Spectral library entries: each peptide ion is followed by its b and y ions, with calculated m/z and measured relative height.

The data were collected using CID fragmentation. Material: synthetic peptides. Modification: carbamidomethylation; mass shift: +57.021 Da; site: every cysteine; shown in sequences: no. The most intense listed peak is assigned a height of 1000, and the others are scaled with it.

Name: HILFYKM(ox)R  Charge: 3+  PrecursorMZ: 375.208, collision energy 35
126.079[4] b2 2+
161.581[5] y2 2+
175.119[115] y1
225.628[78] y3 2+
251.150[380] b2
256.155[8] b4 2+
307.160[164] y4 2+
322.154[439] y2
337.687[14] b5 2+
364.234[303] b3
380.694[137] y5 2+
401.734[33] b6 2+
437.236[1000] y6 2+
450.249[490] y3
475.252[15] b7 2+
493.778[614] y7 2+
511.303[782] b4
613.313[215] y4
674.366[296] b5
760.381[67] y5
802.461[28] b6
873.465[4] y6
949.496[1] b7

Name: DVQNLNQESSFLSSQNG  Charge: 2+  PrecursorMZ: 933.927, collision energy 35
318.141[33] y3
343.161[101] b3
405.173[178] y4
457.204[185] b4
492.205[530] y5
570.288[1000] b5
605.289[420] y6
684.331[458] b6
752.357[347] y7
812.390[531] b7
839.389[879] y8
926.421[47] y9
941.432[131] b8
1028.464[356] b9
1055.464[403] y10
1115.496[212] b10
1183.523[451] y11
1262.565[301] b11
1297.566[915] y12
1375.649[551] b12
1410.650[133] y13
1462.681[274] b13
1524.693[169] y14
1549.713[102] b14
1677.771[8] b15

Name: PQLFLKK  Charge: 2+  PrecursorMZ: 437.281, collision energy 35
147.113[204] y1
226.119[588] b2
268.184[1] y4 2+
275.208[69] y2
324.726[1] y5 2+
339.203[239] b3
388.292[92] y3
388.755[92] y6 2+
486.271[191] b4
535.360[302] y4
599.355[346] b5
648.444[1000] y5
727.450[385] b6
776.503[217] y6

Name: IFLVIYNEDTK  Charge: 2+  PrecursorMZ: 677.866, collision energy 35
248.160[36] y2
261.160[296] b2
363.187[47] y3
374.244[351] b3
441.714[6] y7 2+
473.312[431] b4
492.230[61] y4
547.790[73] y9 2+
586.396[402] b5
606.273[258] y5
621.324[18] y10 2+
749.460[167] b6
769.336[873] y6
863.503[41] b7
882.420[1000] y7
981.489[476] y8
992.545[35] b8
1094.573[494] y9
1107.572[78] b9
1208.620[61] b10
1241.641[14] y10

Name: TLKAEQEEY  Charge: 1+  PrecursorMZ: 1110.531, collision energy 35
311.124[15] y2
343.234[32] b3
414.271[112] b4
440.166[129] y3
543.314[267] b5
568.225[93] y4
671.372[271] b6
697.268[118] y5
768.305[74] y6
800.415[477] b7
896.400[660] y7
929.457[1000] b8
1009.484[36] y8

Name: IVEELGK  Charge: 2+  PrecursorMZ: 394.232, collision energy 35
147.113[3] y1
204.134[14] y2
213.160[313] b2
288.155[1] y5 2+
317.218[18] y3
337.690[5] y6 2+
342.202[14] b3
446.261[36] y4
471.245[9] b4
575.304[1000] y5
584.329[10] b5
641.350[7] b6
674.372[126] y6

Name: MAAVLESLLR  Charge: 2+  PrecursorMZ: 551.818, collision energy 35
175.119[79] y1
203.085[105] b2
274.122[278] b3
288.203[147] y2
365.727[7] y6 2+
373.190[318] b4
401.287[72] y3
415.261[14] y7 2+
450.779[57] y8 2+
486.274[243] b5
486.298[243] y9 2+
488.319[236] y4
615.317[146] b6
617.362[505] y5
702.349[46] b7
730.446[1000] y6
815.433[100] b8
829.514[234] y7
900.551[372] y8
928.517[97] b9
971.588[66] y9

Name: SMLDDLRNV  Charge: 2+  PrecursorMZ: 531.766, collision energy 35
219.080[458] b2
232.129[79] y2
251.161[5] y4 2+
332.164[167] b3
366.188[7] y6 2+
388.230[252] y3
416.205[26] b7 2+
422.730[329] y7 2+
447.191[125] b4
473.227[413] b8 2+
488.250[61] y8 2+
501.314[227] y4
562.218[88] b5
616.341[233] y5
675.302[89] b6
731.368[708] y6
831.403[231] b7
844.452[1000] y7
945.446[55] b8
975.493[1] y8

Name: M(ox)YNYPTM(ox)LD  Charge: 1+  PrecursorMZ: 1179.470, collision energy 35
394.164[20] y3
425.149[15] b3
495.212[11] y4
588.212[73] b4
592.265[1000] y5
685.265[8] b5
755.328[390] y6
786.313[23] b6
869.371[233] y7
933.348[139] b7
1032.434[9] y8
1046.432[364] b8

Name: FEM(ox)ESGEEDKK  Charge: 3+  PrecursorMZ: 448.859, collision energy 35
138.108[32] y2 2+
147.113[49] y1
195.621[30] y3 2+
260.142[32] y4 2+
275.208[305] y2
277.118[213] b2
324.664[18] y5 2+
353.174[41] y6 2+
390.235[56] y3
396.690[204] y7 2+
424.154[52] b3
461.212[24] y8 2+
519.277[156] y4
534.729[1000] y9 2+
553.196[107] b4
599.251[339] y10 2+
599.732[339] b10 2+
640.228[55] b5
648.320[31] y5
697.250[89] b6
705.341[33] y6
792.373[36] y7
826.292[83] b7
921.416[11] y8
955.335[13] b8
1070.362[74] b9

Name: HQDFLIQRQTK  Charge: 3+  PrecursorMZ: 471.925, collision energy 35
147.113[23] y1
248.160[58] y2
266.125[97] b2
321.156[17] b5 2+
330.693[39] y5 2+
376.219[20] y3
377.698[16] b6 2+
381.152[173] b3
387.235[93] y6 2+
441.727[6] b7 2+
443.777[25] y7 2+
517.311[515] y8 2+
519.778[41] b8 2+
528.220[159] b4
532.320[78] y4
574.825[505] y9 2+
583.807[125] b9 2+
634.331[182] b10 2+
638.854[1000] y10 2+
641.304[290] b5
660.379[218] y5
754.388[39] b6
773.463[87] y6
882.447[3] b7
886.547[7] y7
1033.615[4] y8
1038.548[3] b8
1148.642[10] y9
1166.607[1] b9

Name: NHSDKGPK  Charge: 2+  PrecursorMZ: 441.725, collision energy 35
147.113[13] y1
215.145[1] y4 2+
244.166[42] y2
252.109[654] b2
272.658[10] y5 2+
301.187[198] y3
316.174[1] y6 2+
339.141[58] b3
368.672[106] b7 2+
384.704[424] y7 2+
429.282[1000] y4
454.168[643] b4
544.309[119] y5
582.263[101] b5
631.341[990] y6
639.284[34] b6
736.337[18] b7
768.400[7] y7